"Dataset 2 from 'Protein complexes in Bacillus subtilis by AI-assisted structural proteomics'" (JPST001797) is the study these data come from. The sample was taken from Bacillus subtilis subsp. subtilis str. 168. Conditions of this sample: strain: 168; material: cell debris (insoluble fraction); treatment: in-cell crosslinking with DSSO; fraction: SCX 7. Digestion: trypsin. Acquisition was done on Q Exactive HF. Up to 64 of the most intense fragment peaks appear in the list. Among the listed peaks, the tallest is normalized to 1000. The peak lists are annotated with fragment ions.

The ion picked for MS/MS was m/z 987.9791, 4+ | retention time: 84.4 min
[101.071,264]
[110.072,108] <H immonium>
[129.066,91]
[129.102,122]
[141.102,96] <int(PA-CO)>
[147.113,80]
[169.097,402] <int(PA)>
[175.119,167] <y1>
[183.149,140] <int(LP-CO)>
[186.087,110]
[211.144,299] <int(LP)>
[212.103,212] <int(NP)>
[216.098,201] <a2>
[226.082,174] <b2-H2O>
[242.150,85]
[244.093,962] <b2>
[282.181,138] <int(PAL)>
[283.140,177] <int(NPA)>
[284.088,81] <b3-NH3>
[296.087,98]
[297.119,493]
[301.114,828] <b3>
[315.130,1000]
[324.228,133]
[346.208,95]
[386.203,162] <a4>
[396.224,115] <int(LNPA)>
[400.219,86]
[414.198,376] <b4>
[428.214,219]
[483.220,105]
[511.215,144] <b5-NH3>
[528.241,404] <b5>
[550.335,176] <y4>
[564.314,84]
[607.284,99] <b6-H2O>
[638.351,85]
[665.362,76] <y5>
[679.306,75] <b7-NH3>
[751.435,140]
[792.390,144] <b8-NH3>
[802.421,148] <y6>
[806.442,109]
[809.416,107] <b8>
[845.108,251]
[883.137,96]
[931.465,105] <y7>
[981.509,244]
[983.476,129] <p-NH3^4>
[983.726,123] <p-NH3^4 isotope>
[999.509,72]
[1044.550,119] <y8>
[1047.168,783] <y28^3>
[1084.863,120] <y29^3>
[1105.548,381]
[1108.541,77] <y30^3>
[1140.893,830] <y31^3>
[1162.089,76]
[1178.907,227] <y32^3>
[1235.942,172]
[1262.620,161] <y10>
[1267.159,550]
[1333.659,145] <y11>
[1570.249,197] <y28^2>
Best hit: NEGLNPALPSSGSTEEKNESSPIYLASMLEHDYLVR picked at isotope +1 (90%)
Elemental formula: C170H267N45O61S; Intensity explained: 63%; Species: Bacillus subtilis